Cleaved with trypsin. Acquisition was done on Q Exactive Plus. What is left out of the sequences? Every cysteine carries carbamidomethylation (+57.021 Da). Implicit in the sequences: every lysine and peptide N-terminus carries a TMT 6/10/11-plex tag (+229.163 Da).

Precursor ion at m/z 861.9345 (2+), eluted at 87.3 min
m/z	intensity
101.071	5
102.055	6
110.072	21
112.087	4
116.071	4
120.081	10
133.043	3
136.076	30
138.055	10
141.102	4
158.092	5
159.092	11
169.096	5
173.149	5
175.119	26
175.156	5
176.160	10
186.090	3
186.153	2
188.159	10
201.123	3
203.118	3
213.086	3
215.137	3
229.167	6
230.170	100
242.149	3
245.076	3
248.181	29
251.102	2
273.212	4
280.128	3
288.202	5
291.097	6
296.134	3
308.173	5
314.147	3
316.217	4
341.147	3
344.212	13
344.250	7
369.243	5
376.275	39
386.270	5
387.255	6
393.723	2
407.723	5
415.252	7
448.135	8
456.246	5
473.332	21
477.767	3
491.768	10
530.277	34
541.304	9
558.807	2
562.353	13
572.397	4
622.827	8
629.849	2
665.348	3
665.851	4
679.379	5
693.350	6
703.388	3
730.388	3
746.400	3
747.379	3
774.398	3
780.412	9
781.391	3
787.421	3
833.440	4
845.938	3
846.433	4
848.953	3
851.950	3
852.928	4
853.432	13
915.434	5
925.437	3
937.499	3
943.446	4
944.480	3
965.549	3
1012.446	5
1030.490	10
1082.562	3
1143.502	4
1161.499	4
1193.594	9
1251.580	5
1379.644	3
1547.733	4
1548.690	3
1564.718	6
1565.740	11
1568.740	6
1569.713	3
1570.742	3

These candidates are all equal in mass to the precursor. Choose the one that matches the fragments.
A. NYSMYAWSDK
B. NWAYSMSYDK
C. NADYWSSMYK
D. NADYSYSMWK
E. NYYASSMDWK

(D)
Count of matched b and y ions: 3 for A, 4 for B, 7 for C, 11 for D and 6 for E.

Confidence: almost certain, 99%
Matched peaks:
376.275	y1
562.353	y2
780.412	y4
1193.594	y7
1379.644	y9
344.212	b1
415.252	b2
530.277	b3
693.350	b4
943.446	b6
1161.499	b8
925.437	b6-H2O
1012.446	b7-H2O
1143.502	b8-H2O
316.217	a1
387.255	a2
665.348	a4
915.434	a6
852.928	precursor-H2O^2+
853.432	precursor-NH3^2+
136.076	immonium Y
159.092	immonium W
230.170	intact tag